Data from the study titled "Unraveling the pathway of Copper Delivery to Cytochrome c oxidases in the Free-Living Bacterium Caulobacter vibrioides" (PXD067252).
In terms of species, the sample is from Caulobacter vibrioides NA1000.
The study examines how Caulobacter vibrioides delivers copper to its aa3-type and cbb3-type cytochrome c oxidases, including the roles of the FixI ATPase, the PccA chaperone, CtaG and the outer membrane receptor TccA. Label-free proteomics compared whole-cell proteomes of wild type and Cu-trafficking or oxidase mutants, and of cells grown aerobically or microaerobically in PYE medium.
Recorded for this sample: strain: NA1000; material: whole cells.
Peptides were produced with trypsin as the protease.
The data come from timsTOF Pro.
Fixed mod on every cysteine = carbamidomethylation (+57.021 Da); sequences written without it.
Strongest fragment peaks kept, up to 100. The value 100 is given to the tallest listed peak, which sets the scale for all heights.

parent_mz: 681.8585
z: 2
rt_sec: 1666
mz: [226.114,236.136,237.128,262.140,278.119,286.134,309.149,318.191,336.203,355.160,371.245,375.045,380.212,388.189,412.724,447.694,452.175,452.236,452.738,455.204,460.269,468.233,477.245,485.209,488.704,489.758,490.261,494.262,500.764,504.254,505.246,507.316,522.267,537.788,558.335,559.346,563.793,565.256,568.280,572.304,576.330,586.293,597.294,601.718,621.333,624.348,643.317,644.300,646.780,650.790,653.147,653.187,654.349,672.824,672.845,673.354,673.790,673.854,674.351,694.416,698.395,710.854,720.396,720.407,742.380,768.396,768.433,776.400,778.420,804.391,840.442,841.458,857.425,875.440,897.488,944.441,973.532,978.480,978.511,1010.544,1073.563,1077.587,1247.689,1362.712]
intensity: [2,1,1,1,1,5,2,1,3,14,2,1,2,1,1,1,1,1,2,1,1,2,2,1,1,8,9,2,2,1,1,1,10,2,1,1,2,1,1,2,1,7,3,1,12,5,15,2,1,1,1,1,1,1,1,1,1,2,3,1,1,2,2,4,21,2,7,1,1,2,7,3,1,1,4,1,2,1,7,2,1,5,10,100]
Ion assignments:
* 1362.712 = parent
* 742.380 = y7
* 643.317 = y6
* 355.160 = PEQ internal
* 621.333 = b6
* 522.267 = b5
* 1247.689 = y12
* 490.261 = y9++ isotope
* 489.758 = y9++
* 586.293 = y5
* 978.511 = y9
* 624.348 = y12++
* 1077.587 = y10
* 720.407 = b7
* 841.458 = y8
* 336.203 = VHV internal
* 380.212 = b8-H2O++
* 504.254 = b5-H2O
* 412.724 = y8-NH3++
* 673.354 = parent-NH3++
* 505.246 = b5-NH3
* 672.845 = parent-H2O++
* 568.280 = y5-H2O
Match: N[Deamidated]GIVHVVGPEQGR (0.99)
Modified residues: deamidation on N1; Monoisotopic mass: 1361.7052 Da; Share of listed intensity explained: 69%; Protein match: 3-isopropylmalate dehydratase large subunit (leuC, B8GY66)